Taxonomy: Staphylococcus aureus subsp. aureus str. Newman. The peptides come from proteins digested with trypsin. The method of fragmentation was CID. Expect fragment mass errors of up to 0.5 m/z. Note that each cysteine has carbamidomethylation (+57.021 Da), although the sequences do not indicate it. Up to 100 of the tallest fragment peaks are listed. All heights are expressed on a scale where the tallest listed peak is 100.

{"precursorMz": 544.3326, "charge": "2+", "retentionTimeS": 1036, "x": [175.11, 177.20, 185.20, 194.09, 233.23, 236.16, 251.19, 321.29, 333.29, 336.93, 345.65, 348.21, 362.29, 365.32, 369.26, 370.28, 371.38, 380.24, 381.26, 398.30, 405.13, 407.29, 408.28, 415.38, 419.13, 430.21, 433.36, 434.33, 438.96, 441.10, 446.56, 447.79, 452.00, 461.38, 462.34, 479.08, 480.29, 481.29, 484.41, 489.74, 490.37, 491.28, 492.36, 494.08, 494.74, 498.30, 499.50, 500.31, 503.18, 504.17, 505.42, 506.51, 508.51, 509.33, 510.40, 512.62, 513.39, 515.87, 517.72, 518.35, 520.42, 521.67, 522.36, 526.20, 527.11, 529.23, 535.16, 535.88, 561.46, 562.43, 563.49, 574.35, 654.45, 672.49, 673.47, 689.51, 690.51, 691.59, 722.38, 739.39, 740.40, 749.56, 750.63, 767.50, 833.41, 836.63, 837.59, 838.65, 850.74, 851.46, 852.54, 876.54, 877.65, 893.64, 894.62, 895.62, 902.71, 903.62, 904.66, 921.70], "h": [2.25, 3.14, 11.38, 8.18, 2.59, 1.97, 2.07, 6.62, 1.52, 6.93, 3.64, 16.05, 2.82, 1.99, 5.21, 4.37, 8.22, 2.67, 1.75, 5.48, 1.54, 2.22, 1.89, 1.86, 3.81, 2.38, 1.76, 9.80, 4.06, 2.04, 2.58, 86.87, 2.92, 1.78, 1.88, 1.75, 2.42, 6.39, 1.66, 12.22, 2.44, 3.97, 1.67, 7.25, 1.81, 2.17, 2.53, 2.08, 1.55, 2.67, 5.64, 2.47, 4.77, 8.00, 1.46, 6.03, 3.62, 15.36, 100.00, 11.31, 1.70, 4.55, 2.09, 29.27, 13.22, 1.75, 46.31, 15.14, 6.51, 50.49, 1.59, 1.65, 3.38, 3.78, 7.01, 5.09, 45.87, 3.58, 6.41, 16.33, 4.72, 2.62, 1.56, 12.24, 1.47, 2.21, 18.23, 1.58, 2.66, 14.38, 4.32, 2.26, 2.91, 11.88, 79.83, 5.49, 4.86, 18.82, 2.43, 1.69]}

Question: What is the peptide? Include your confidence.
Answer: GK[Label:13C(6)15N(2)]GFQGAIK[Label:13C(6)15N(2)]R[Label:13C(6)15N(4)], probability 0.99

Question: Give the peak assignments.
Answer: 177.20: b2-NH3, 185.20: y1, 194.09: b2, 233.23: b3-H2O, 251.19: b3, 321.29: y2, 380.24: b4-H2O, 398.30: b4, 434.33: y3, 447.79: y8++, 505.42: y4, 506.51: y4 isotope, 509.33: b5-NH3, 510.40: b5-NH3 isotope, 515.87: y9++, 526.20: b5, 527.11: b5 isotope, 535.16: precursor-H2O++, 562.43: y5, 563.49: y5 isotope, 654.45: b7, 673.47: y6-NH3, 690.51: y6, 691.59: y6 isotope, 749.56: b8-H2O, 750.63: b8-H2O isotope, 767.50: b8, 837.59: y7, 838.65: y7 isotope, 894.62: y8, 895.62: y8 isotope, 903.62: b9, 904.66: b9 isotope

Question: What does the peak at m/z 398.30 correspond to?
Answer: The peak at m/z 398.30 is the ion b4, which here means the first 4 residues (GKGF), charge 1+.

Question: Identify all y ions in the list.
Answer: y1, y2, y3, y4, y5, y6, y7, y8 and y9.